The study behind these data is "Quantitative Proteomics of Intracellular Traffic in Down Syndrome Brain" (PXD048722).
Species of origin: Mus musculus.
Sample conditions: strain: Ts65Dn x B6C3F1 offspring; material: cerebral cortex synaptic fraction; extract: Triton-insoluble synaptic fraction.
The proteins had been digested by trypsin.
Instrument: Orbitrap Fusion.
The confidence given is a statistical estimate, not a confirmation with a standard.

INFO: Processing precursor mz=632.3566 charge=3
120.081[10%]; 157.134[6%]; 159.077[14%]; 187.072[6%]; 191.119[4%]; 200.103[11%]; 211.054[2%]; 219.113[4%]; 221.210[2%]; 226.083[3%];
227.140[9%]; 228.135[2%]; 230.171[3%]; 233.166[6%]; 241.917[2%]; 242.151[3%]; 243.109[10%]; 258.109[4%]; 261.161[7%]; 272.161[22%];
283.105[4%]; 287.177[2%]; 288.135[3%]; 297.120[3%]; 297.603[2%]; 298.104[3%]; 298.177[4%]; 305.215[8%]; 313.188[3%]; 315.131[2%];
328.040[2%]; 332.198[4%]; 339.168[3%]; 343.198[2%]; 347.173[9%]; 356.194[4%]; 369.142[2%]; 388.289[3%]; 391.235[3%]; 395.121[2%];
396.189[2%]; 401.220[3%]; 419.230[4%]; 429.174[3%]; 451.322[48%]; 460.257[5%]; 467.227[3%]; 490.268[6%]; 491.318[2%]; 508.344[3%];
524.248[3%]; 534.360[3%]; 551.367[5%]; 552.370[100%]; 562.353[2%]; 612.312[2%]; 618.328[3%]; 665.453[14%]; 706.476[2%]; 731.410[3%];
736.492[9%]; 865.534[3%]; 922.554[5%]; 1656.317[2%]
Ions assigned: y1 (451.322), y2 (552.370), y3 (665.453), y4 (736.492), y5 (865.534), y6 (922.554), b2 (159.077), b3 (272.161), b4 (419.230), b5 (490.268), b6 (618.328), b7 (731.410), y2-H2O (534.360), b4-H2O (401.220), a4 (391.235), int. GE (187.072), int. FA-CO (191.119), int. AQ (200.103), int. FA (219.113), int. LN (228.135), int. LF-CO (233.166), int. QL (242.151), int. NQ (243.109), int. GEA (258.109), int. LF (261.161), int. QGE-H2O (297.120), int. AQL (313.188), int. QGE (315.131), int. ALF (332.198), int. FAQ (347.173), int. QLN (356.194), int. NQGE (429.174), int. LFAQ (460.257), immonium F (120.081), tag ion (305.215)
Top candidate: SALFAQLNQGEAITK(tmtpro), near certain
Modified residues: a TMTpro tag on K15; Formula: C78[13C]7H140N20[15N]2O26; Intensity explained: 80%; Cleavages seen: 12 of 14; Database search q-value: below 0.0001; Protein's organism: Mus musculus